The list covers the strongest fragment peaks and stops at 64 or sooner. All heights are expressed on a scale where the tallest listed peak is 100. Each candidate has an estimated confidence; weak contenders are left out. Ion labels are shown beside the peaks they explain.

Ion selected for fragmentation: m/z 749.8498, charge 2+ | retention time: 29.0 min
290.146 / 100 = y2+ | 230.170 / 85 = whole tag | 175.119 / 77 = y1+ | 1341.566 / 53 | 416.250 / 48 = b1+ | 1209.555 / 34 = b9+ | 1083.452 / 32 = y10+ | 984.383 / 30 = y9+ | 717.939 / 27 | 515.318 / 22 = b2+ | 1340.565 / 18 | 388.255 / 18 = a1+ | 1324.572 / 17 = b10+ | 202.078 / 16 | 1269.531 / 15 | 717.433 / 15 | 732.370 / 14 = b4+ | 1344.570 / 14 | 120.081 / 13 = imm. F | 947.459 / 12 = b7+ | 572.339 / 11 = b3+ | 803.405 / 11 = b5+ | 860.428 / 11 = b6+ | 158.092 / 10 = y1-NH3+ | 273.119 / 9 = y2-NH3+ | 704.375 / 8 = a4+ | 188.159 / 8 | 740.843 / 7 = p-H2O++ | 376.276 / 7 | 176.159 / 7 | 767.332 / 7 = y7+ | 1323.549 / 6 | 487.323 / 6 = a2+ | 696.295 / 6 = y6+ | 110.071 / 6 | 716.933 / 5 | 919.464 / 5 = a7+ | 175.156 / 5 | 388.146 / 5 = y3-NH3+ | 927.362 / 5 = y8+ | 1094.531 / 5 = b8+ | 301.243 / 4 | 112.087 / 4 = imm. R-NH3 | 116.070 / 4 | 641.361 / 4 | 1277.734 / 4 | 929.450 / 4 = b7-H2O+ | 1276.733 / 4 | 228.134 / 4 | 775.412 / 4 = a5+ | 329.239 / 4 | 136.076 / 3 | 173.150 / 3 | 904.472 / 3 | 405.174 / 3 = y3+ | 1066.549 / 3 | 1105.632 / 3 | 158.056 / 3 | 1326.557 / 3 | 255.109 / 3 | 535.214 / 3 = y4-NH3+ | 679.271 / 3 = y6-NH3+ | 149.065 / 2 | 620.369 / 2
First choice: [TMT6plex]-WVGC[Carbamidomethyl]AGSFDDR
Confidence: 0.99
Runners-up: none close
Modified residues: a TMT 6/10/11-plex tag on the N-terminus and carbamidomethylation on C4; Chemical formula: C62[13C]4H96N17[15N]O20S; Error: -1.5 ppm; Share of listed intensity explained: 71%; Cleavages seen: 10 of 10; Order not shown by the fragments: none

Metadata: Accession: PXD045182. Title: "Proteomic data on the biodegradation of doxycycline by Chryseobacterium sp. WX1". Species: Chryseobacterium sp. P567. The sample: strain: WX1; material: cells; time: 24 h; medium: doxycycline degradation medium. The proteins had been digested by trypsin. Acquired on Orbitrap Exploris 480 with HCD.